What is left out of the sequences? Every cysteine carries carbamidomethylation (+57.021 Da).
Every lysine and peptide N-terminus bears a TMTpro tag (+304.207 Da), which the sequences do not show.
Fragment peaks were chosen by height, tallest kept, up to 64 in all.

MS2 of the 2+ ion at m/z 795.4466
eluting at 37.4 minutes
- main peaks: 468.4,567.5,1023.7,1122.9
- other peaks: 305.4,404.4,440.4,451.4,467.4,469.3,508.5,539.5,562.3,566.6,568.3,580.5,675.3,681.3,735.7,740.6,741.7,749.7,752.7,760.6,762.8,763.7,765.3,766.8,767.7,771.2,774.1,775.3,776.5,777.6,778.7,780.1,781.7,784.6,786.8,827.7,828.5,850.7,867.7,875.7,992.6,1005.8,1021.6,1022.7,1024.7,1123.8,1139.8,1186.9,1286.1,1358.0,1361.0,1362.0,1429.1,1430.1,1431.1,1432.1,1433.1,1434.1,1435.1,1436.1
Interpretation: YVPVSCEK
Chance of being right: 99%
Mods: only the fixed ones
Molecular formula: C59[13C]14H118N12[15N]4O20S
Calculated monoisotopic mass: 1588.8780 Da
Error: +0.4 ppm
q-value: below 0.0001
Protein: Kinesin-like protein KIFC1 (KIFC1, Q9BW19)
Residues: 504-511
Organism: Homo sapiens
Stretches of unproven order: P3-V4
Interpreted peaks: y1 +K = 451.4; y2 +E = 580.5; y3 +C = 740.6; y4 +S = 827.7; y6 +PV = 1023.7; y7 +V = 1122.9; b1 +Y = 468.4; b2 +V = 567.5; b4 +PV = 763.7; b5 +S = 850.7; b7 +CE = 1139.8; y6-18 = 1005.8; b6-18 = 992.6; a1 = 440.4; a2 = 539.5; a4 = 735.7; precursor-18^2 = 786.8; b1 M+1 = 469.3; b2 M+1 = 568.3; y4 M+1 = 828.5; y6 M+1 = 1024.7; y7 M+1 = 1123.8

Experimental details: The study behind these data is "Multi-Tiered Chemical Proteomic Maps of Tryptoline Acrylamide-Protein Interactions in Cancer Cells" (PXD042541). The material is from Homo sapiens. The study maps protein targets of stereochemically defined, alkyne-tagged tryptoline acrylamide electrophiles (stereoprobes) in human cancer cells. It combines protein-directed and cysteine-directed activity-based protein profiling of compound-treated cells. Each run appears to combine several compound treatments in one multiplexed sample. Sample conditions: strain: Ramos; material: cells. The proteins had been digested by trypsin. Precursor fragmentation: CID. Fragment tolerance: 0.5 m/z.